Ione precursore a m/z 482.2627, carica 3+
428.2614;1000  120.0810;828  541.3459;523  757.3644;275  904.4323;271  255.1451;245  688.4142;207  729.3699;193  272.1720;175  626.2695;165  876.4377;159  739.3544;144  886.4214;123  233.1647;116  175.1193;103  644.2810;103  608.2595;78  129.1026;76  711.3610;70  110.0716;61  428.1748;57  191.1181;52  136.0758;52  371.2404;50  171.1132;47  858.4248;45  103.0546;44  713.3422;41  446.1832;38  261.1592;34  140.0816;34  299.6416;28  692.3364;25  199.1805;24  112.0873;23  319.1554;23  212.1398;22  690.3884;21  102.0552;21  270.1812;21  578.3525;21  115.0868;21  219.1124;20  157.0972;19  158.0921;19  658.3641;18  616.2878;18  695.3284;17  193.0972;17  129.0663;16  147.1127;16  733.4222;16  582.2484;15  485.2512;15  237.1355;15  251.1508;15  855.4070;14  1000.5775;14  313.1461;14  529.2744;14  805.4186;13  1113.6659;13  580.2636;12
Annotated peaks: 175.1193: y1, 272.1720: y2, 371.2404: y3, 428.2614: y4, 541.3459: y5, 688.4142: y6, 578.3525: y10(2+), 658.3641: y11(2+), 446.1832: b3, 644.2810: b5, 757.3644: b6, 904.4323: b7, 158.0921: y1-NH3, 255.1451: y2-NH3, 428.1748: b3-H2O, 626.2695: b5-H2O, 739.3544: b6-H2O, 886.4214: b7-H2O, 102.0552: a1, 616.2878: a5, 729.3699: a6, 876.4377: a7, 129.1026: int(GV-CO), 157.0972: int(GV), 171.1132: int(LG), 233.1647: int(LF-CO), 261.1592: int(LF), 270.1812: int(LGV), 112.0873: R-NH3 immonium, 120.0810: F immonium
First choice: EC[Carbamidomethyl]RPTLFLGVPR, 99%
Calculated mass: 1443.7657 Da
Mass error: +0.4 ppm
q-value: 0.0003
Organism: Nematostella vectensis
Precursor neutral mass: 1443.766 Da

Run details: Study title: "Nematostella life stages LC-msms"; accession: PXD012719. Source organism: Nematostella vectensis. The study compares proteomes, especially toxin abundances, across life stages of the sea anemone Nematostella vectensis. Unfertilized eggs (4 replicates) were re-run separately from other stages to avoid carry-over of abundant adult toxins, and one adult female sample was re-run for comparability with the earlier dataset. The protease here was trypsin. Instrument for these spectra: Q Exactive. Charge deconvolution was applied to those fragments whose charge was readable.